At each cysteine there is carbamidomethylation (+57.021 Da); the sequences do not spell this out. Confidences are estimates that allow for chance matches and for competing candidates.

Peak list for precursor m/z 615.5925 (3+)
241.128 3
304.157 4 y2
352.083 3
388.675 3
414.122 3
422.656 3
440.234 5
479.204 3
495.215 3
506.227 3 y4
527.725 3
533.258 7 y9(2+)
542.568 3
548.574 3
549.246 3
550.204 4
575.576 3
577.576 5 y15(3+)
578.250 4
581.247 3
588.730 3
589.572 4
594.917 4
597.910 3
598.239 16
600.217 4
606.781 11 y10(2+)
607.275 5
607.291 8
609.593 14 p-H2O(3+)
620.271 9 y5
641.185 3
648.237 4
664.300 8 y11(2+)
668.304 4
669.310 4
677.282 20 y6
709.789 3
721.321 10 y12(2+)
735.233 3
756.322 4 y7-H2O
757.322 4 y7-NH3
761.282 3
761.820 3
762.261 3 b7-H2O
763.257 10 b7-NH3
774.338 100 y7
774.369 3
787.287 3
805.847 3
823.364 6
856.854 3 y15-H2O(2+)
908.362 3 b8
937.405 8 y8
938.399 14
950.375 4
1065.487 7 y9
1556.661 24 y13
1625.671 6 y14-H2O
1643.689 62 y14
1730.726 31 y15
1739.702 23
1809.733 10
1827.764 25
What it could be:
  NSSDNDFKYPGNSDER, probability 99%
Molecular formula: C75H109N23O32
Calculated mass: 1843.7609 Da
Neutral mass: 1843.756 Da

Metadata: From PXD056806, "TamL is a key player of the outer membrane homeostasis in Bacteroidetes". Sampled organism(s): Flavobacterium johnsoniae. Digestion was done with trypsin. Acquisition was done on timsTOF Pro.